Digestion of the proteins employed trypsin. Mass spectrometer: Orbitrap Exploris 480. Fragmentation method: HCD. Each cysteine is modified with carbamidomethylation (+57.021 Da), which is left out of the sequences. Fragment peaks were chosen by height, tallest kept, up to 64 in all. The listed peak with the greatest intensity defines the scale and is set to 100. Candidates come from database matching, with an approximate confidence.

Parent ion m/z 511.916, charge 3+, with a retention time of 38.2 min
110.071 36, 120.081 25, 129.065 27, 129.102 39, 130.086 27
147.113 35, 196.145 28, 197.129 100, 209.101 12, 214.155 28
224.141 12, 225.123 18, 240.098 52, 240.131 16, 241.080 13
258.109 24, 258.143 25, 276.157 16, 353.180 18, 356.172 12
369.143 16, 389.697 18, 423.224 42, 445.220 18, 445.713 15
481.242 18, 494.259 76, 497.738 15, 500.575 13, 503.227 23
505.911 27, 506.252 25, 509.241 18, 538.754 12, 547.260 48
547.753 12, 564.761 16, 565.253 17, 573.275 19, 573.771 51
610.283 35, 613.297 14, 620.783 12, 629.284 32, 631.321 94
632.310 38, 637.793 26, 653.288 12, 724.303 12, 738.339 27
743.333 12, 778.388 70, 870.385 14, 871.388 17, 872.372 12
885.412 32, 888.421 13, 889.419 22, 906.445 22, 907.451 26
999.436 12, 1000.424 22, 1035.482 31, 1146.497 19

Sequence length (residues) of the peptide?
It contains 12 residues.

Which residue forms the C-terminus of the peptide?
Lysine, i.e. K.

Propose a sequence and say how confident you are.
QLEQEQFHAFEK, probability 99%

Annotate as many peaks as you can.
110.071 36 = imm. H, 120.081 25 = imm. F, 129.065 27 = none, 129.102 39 = y1-H2O, 130.086 27 = y1-NH3
147.113 35 = y1, 196.145 28 = none, 197.129 100 = none, 209.101 12 = internal HA, 214.155 28 = a2
224.141 12 = b2-H2O, 225.123 18 = b2-NH3, 240.098 52 = internal EQ-H2O, 240.131 16 = none, 241.080 13 = none
258.109 24 = internal EQ, 258.143 25 = y2-H2O, 276.157 16 = y2, 353.180 18 = b3-H2O, 356.172 12 = internal FHA
369.143 16 = none, 389.697 18 = y6 2+, 423.224 42 = y3, 445.220 18 = none, 445.713 15 = none
481.242 18 = b4-H2O, 494.259 76 = y4, 497.738 15 = none, 500.575 13 = none, 503.227 23 = none
505.911 27 = precursor-H2O 3+, 506.252 25 = none, 509.241 18 = y8-H2O 2+, 538.754 12 = none, 547.260 48 = b9-H2O 2+
547.753 12 = b9-NH3 2+, 564.761 16 = none, 565.253 17 = none, 573.275 19 = y9-H2O 2+, 573.771 51 = y9-NH3 2+
610.283 35 = b5-H2O, 613.297 14 = none, 620.783 12 = b10-H2O 2+, 629.284 32 = none, 631.321 94 = y5
632.310 38 = none, 637.793 26 = y10-H2O 2+, 653.288 12 = none, 724.303 12 = none, 738.339 27 = b6-H2O
743.333 12 = none, 778.388 70 = y6, 870.385 14 = none, 871.388 17 = none, 872.372 12 = none
885.412 32 = b7-H2O, 888.421 13 = none, 889.419 22 = y7-NH3, 906.445 22 = y7, 907.451 26 = none
999.436 12 = none, 1000.424 22 = none, 1035.482 31 = y8, 1146.497 19 = none

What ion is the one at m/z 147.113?
Assignment for m/z 147.113: y1, i.e. the last residue (K), charge 1+.

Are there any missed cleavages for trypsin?
Zero missed sites.

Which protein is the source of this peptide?
STAM-binding protein (Stambp, Q8R424), residues 156 to 167.

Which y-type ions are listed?
y1, y2, y3, y4, y5, y6, y7 and y8.